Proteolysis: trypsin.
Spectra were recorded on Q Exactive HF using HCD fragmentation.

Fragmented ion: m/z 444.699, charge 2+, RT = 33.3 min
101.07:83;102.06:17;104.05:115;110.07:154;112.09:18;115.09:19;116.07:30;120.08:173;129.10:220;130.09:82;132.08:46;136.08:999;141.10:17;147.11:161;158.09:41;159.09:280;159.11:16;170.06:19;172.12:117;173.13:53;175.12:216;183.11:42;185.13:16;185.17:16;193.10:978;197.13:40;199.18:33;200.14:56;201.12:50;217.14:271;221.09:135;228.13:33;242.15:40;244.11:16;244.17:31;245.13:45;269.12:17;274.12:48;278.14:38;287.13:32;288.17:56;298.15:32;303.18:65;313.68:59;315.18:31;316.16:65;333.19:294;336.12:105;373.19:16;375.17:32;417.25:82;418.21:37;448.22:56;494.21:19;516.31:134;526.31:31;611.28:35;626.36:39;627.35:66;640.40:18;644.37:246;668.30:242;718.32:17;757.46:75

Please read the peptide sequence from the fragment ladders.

The precursor appears at m/z 444.699 with charge 2+; its neutral mass is 887.383 Da.

Beginning at water plus a proton (19.018), read the y ions from the C-terminus:
y1 147.11: +128.09 = K
y2 333.19: +186.08 = W
y3 448.22: +115.03 = D
y4 611.28: +163.06 = Y
y5 668.30: +57.02 = G
Remainder from the last y ion to MH+: 220.09 = a mass that would fit G + Y

From these steps alone: [220.09 Da]GYDWK.

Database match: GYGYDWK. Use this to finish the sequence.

- GY: calculated 220.085, observed 220.09
Peptide mass: 887.381 Da (calculated).

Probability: 95%
Peak labels: y1+ 147.11, y2+ 333.19, y3+ 448.22, y4+ 611.28, y5+ 668.30, b2+ 221.09, y1-H2O+ 129.10, y1-NH3+ 130.09, y2-H2O+ 315.18, y2-NH3+ 316.16, a2+ 193.10, int(GYD) 336.12, imm Y 136.08, imm W 159.09
Probable second peptide in the scan: MLQVIER, 2+, precursor 444.75. Ions: y1+ 175.12, b2+ 245.13, b3+ 373.19, y3+ 417.25, y4+ 516.31, y5+ 644.37, y6+ 757.46